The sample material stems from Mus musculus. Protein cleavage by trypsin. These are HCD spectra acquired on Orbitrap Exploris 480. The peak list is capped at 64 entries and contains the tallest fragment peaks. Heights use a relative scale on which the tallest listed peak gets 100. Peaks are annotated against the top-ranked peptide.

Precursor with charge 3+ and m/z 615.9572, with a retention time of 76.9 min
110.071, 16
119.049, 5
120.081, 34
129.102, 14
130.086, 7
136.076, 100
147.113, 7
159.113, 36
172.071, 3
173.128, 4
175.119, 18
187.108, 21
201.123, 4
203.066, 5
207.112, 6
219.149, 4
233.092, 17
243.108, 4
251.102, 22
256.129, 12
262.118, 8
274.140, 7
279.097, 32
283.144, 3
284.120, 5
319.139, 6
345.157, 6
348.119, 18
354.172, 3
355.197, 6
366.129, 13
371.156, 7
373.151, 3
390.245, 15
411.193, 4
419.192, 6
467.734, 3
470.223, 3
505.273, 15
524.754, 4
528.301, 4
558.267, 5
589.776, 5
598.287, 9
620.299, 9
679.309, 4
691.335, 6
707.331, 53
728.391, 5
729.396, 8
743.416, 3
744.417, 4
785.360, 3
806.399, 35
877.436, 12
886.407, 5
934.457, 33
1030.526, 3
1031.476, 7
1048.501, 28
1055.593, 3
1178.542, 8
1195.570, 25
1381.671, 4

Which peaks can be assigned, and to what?
  120.081 imm(F)
  136.076 imm(Y)
  159.113 int(SV-CO)
  172.071 int(NG)
  175.119 y(1)
  187.108 int(SV)
  203.066 int(DS)
  243.108 int(NGA)
  251.102 a(2)
  256.129 int(SVS-H2O)
  262.118 int(FN)
  274.140 int(SVS)
  279.097 b(2)
  319.139 int(FNG)
  348.119 b(3)-H2O
  354.172 y(6) 2+
  366.129 b(3)
  390.245 y(3)
  467.734 y(9) 2+
  505.273 y(4)
  524.754 y(10) 2+
  589.776 y(11)-NH3 2+
  598.287 y(11) 2+
  620.299 y(5)
  691.335 y(13) 2+
  707.331 y(6)
  806.399 y(7)
  877.436 y(8)
  934.457 y(9)
  1031.476 y(10)-NH3
  1048.501 y(10)
  1178.542 y(11)-NH3
  1195.570 y(11)
  1381.671 y(13)

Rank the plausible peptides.
YDSVSVFNGAVSDDSKR (confidence 99%)